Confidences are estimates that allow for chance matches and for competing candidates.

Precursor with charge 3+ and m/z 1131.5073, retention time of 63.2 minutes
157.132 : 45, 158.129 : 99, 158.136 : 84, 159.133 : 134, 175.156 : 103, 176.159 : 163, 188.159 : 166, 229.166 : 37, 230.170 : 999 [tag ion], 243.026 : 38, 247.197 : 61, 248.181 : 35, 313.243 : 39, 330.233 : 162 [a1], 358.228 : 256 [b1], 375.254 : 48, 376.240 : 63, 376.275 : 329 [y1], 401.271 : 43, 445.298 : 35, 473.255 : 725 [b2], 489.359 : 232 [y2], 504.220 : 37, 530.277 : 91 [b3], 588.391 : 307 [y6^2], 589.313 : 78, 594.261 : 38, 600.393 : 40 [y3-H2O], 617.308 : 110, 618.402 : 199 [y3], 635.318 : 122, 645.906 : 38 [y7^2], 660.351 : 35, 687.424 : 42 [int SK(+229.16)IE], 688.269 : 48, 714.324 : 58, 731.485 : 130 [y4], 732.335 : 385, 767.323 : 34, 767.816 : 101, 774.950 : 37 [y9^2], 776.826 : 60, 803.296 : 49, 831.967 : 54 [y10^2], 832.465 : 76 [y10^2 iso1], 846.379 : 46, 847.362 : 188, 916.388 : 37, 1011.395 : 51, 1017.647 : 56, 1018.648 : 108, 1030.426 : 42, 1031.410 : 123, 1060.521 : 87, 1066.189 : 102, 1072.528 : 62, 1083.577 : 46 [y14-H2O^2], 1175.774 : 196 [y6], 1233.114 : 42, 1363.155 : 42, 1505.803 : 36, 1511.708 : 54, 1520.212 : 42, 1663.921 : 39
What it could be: {"(+229.16)-QN(+0.98)GS(+79.97)NDS(+79.97)DRYSDNEEDSK(+229.16)IELK(+229.16) picked at isotope +1": "probable"}
Mods: a TMT 6/10/11-plex tag on the N-terminus, deamidation on N2, phosphorylation on S4, phosphorylation on S7, a TMT 6/10/11-plex tag on K18 and a TMT 6/10/11-plex tag on K22
Chemical formula: C125[13C]12H220N33[15N]3O59P2
Calculated monoisotopic mass: 3390.5110 Da
Intensity explained: 53%
Protein's organism: Homo sapiens
Stretches of unproven order: S4-D12, S17-K18

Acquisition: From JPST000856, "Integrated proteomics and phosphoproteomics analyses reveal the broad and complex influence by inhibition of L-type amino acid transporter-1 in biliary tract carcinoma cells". The sample analysed here came from Homo sapiens. Experimental condition: strain: KKU-100; material: biliary tract cancer cells; extract: IMAC phosphopeptide enrichment. Digestion enzyme: trypsin. Spectra were acquired on Q Exactive.